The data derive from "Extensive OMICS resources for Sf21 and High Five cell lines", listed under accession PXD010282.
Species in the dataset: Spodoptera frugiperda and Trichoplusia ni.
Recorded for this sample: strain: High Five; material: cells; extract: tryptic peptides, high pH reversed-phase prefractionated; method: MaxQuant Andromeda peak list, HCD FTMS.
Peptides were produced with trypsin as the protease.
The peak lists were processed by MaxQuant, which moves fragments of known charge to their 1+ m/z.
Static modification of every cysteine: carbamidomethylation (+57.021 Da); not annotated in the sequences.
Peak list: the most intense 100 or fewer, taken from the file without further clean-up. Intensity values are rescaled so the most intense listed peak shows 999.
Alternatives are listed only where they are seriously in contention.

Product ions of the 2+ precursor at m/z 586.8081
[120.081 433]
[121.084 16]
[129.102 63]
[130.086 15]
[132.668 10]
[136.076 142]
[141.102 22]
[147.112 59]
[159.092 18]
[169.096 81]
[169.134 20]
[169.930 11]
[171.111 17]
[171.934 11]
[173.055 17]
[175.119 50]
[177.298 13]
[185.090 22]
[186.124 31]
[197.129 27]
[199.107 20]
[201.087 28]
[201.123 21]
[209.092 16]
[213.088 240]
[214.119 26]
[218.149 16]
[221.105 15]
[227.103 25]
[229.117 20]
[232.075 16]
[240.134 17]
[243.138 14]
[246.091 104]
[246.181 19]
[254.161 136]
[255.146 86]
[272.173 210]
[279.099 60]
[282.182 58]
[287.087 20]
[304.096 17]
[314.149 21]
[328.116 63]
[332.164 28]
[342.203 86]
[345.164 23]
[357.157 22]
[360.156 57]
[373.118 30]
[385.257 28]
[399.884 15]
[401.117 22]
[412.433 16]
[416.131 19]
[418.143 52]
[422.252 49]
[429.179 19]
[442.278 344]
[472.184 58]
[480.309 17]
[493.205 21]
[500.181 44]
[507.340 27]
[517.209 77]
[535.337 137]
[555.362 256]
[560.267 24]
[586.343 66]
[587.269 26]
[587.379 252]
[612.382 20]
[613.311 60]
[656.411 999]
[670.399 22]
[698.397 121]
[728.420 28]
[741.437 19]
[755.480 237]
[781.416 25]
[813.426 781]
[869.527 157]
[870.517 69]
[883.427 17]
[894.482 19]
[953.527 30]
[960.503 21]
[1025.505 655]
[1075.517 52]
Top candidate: GDMNVTLGIPR
Certainty: firm
Elemental formula: C49H85N15O16S; Calculated mass: 1171.6019 Da; Error: -0.3 ppm; Intensity explained: 36%; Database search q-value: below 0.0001; Observed mass: 1171.602 Da; Order not shown by the fragments: G1-D2
Fragment annotation:
b2: 173.055
y1: 175.119
y2-H2O: 254.161
y2-NH3: 255.146
y2: 272.173
b3: 304.096
y3: 385.257
b4-NH3: 401.117
b4: 418.143
y4: 442.278
b5-NH3: 500.181
b5: 517.209
y5: 555.362
y6: 656.411
y7: 755.480
y8: 869.527